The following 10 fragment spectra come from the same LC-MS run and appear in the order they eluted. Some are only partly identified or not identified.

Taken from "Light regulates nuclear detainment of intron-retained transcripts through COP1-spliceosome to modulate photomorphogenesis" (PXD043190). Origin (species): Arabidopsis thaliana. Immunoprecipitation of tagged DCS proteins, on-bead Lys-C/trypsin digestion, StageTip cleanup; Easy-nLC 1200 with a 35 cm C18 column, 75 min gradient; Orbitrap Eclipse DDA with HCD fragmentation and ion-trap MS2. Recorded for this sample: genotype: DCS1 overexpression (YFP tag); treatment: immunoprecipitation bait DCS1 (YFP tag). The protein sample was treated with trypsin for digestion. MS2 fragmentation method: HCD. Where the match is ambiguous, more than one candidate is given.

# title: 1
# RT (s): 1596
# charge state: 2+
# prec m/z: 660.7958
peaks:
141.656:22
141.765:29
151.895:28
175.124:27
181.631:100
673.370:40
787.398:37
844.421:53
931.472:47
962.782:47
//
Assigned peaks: 673.37: y7; 787.40: y8; 844.42: y9; 931.47: y10
Match: EEMSGNGVAAEAR
Certainty: strong
Alternative assignments: none found
Measured neutral mass: 1319.577 Da | Order not fixed by the main ion series: E1-M3, G7-R13

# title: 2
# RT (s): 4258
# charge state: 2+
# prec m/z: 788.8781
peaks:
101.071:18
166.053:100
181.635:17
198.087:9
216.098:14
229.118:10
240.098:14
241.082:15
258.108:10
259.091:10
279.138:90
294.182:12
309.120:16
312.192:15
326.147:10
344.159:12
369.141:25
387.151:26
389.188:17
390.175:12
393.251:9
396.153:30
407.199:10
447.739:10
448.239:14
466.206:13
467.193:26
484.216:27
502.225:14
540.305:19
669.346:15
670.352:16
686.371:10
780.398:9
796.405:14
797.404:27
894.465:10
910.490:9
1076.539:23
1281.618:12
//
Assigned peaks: 101.07: a1; 166.05: y1; 198.09: b2-H2O; 216.10: b2; 229.12: internal VE; 240.10: internal EQ-H2O; 241.08: internal EE-H2O; 258.11: internal EQ; 259.09: internal EE; 279.14: y2; 294.18: internal PLT-H2O; 312.19: internal PLT; 326.15: b3-H2O; 344.16: b3; 369.14: internal EEQ-H2O; 387.15: internal EEQ; 389.19: y3-H2O; 407.20: y3; 484.22: b5-H2O; 502.23: b5; 540.31: internal PLTVE; 669.35: internal PLTVEE; 894.47: b9-H2O
Match: QSQSAPLTVEEQIM(+15.99)
Certainty: strong
Alternative assignments: none found
Measured neutral mass: 1575.742 Da | Order not fixed by the main ion series: Q1-S2, S4-A5, P6-E11

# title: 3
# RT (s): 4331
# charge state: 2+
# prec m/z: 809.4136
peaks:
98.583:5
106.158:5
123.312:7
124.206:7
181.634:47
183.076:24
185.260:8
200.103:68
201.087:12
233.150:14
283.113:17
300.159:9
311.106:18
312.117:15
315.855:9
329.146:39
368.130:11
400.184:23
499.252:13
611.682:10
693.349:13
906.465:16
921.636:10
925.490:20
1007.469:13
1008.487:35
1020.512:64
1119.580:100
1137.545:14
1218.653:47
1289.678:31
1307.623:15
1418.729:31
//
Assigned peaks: 183.08: b2-NH3; 200.10: b2; 201.09: internal EA; 233.15: y2; 300.16: internal EAV; 312.12: b3-NH3; 329.15: b3; 400.18: b4; 499.25: b5; 693.35: y6; 906.47: y8; 925.49: b9; 1020.51: y9; 1119.58: y10; 1218.65: y11; 1289.68: y12; 1418.73: y13
Match: AQEAVVNGRPFSETL
Certainty: very strong
Alternative assignments: none found
Measured neutral mass: 1616.813 Da | Order not fixed by the main ion series: A1-Q2, G8-R9, P10-E13, T14-L15

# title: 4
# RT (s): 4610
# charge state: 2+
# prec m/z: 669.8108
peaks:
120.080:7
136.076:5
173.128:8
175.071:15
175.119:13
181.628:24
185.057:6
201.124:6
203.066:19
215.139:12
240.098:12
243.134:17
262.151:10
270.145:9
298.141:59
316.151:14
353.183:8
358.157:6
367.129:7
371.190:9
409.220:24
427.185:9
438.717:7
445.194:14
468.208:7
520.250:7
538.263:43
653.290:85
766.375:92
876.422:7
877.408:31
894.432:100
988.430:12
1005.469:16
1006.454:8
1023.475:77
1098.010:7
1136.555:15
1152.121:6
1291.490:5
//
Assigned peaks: 120.08: immonium F; 173.13: internal SL-CO; 175.07: a2; 175.12: y1; 185.06: b2-H2O; 201.12: internal SL; 203.07: b2; 215.14: internal LE-CO; 243.13: internal LE; 262.15: y2; 298.14: b3-H2O; 316.15: b3; 353.18: internal LEQ-H2O; 371.19: internal LEQ; 409.22: y3; 427.19: b4-H2O; 438.72: y7-H2O^2; 445.19: b4; 520.25: y4-H2O; 538.26: y4; 653.29: y5; 766.38: y6; 876.42: y7-H2O; 877.41: y7-NH3; 894.43: y7; 1005.47: y8-H2O; 1006.45: y8-NH3; 1023.48: y8; 1136.56: y9
Match: DSLEQLDEFSR
Certainty: very strong
Alternative assignments: none found
Measured neutral mass: 1337.607 Da | Order not fixed by the main ion series: D1-S2

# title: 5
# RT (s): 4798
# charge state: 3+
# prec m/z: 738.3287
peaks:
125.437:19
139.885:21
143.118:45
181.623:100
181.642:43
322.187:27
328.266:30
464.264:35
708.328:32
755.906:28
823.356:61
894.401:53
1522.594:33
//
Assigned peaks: 143.12: a2; 322.19: y2; 464.26: y4; 708.33: y6; 823.36: y7; 894.40: y8
Match: AVDEGFGLTNSGGNADEDAAFR
Certainty: weak
Alternative assignments: none found
Measured neutral mass: 2211.964 Da

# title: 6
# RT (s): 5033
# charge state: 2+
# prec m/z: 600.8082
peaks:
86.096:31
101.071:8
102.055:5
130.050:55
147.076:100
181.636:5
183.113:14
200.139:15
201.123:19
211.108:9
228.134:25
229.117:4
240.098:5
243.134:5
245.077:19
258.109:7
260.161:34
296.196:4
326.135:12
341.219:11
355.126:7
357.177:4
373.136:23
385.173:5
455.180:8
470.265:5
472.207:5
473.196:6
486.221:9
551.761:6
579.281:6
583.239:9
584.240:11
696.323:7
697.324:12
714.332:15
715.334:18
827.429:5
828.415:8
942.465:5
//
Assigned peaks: 86.10: immonium L/I; 101.07: immonium Q; 102.06: a1; 130.05: y1-NH3; 147.08: y1; 200.14: internal LN-CO; 201.12: a2; 211.11: b2-H2O; 228.13: internal LN; 229.12: b2; 240.10: internal EQ-H2O; 243.13: y2-NH3; 245.08: internal DE; 258.11: internal EQ; 260.16: y2; 326.14: b3-H2O; 341.22: internal ILN; 355.13: internal DEQ-H2O; 357.18: y3-NH3; 373.14: internal DEQ; 455.18: b4-H2O; 470.27: y4-NH3; 472.21: internal VDEQ; 473.20: b4; 486.22: internal DEQI; 583.24: b5-H2O; 696.32: b6-H2O; 714.33: b6; 827.43: b7
Match: EVDEQILNIQ
Certainty: very strong
Alternative assignments: none found
Measured neutral mass: 1199.602 Da | Order not fixed by the main ion series: E1-V2, D3-E4, Q5-I6

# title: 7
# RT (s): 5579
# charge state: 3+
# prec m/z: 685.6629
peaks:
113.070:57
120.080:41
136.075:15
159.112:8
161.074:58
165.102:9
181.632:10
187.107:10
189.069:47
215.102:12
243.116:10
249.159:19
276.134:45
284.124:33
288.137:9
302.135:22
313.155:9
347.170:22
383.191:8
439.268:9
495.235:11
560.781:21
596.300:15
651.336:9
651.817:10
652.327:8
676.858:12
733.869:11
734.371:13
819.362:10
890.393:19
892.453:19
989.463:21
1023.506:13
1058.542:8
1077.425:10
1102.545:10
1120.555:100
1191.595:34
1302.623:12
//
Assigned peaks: 120.08: immonium F; 159.11: internal SV-CO; 161.07: a2; 187.11: internal SV; 189.07: b2; 215.10: internal VD; 276.13: internal FQ; 284.12: internal VDS-H2O; 288.14: b3; 302.14: internal VDS; 347.17: internal FQA; 439.27: y4; 560.78: y11^2; 596.30: y12^2; 651.82: y13-NH3^2; 733.87: y14^2; 734.37: y14^2 iso1; 892.45: y9; 1023.51: y10; 1102.55: y11-H2O; 1120.56: y11; 1191.60: y12; 1302.62: y13-NH3
Match: GMVDSVFQAPMGTGTHHAVL
Certainty: strong
Alternative assignments: none found
Measured neutral mass: 2053.967 Da | Order not fixed by the main ion series: G1-M2, D4-V6, F7-Q8, G12-H16, H17-L20

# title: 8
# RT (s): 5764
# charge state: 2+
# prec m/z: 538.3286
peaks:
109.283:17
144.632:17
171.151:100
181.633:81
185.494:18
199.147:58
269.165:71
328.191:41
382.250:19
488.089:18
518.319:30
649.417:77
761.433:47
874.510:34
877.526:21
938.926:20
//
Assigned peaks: 171.15: a2; 199.15: b2; 269.17: y2; 328.19: b3; 382.25: y3; 518.32: internal PAVIH; 649.42: y6; 877.53: y8
Match: VVEVPAVIHL
Certainty: strong
Alternative assignments: none found
Measured neutral mass: 1074.643 Da | Order not fixed by the main ion series: P5-V7, H9-L10

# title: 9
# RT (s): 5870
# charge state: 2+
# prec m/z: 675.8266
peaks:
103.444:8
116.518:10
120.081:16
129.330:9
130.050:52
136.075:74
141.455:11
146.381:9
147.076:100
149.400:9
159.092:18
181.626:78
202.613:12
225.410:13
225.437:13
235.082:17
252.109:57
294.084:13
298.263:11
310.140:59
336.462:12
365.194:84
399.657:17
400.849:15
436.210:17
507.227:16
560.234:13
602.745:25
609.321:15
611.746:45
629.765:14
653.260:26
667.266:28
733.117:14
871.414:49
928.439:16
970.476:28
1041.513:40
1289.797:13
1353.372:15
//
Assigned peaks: 120.08: immonium F; 130.05: y1-NH3; 136.08: immonium Y; 147.08: y1; 235.08: b2-NH3; 252.11: b2; 310.14: y2; 365.19: b3; 436.21: b7^2; 507.23: internal PFFD; 609.32: b5; 871.41: b7; 970.48: b8; 1041.51: b9
Match: NHIPFFDVAYQ
Certainty: very strong
Alternative assignments: none found
Measured neutral mass: 1349.639 Da | Order not fixed by the main ion series: N1-H2, P4-F5, F6-D7

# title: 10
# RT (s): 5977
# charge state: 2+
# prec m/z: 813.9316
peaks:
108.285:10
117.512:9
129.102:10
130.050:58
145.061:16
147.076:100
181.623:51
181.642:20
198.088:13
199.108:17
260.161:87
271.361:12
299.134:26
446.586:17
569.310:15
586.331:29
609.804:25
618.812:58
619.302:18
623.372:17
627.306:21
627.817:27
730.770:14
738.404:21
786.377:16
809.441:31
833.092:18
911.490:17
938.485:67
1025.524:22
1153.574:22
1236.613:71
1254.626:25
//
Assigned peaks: 130.05: y1-NH3; 147.08: y1; 199.11: internal PT; 260.16: y2; 623.37: b6; 738.40: b7; 809.44: b8; 938.49: b9; 1025.52: b10; 1153.57: b11; 1236.61: b12-H2O; 1254.63: b12
Match: LPTPTLDAESQTLLQ
Certainty: very strong
Alternative assignments: none found
Measured neutral mass: 1625.849 Da | Order not fixed by the main ion series: L1-L6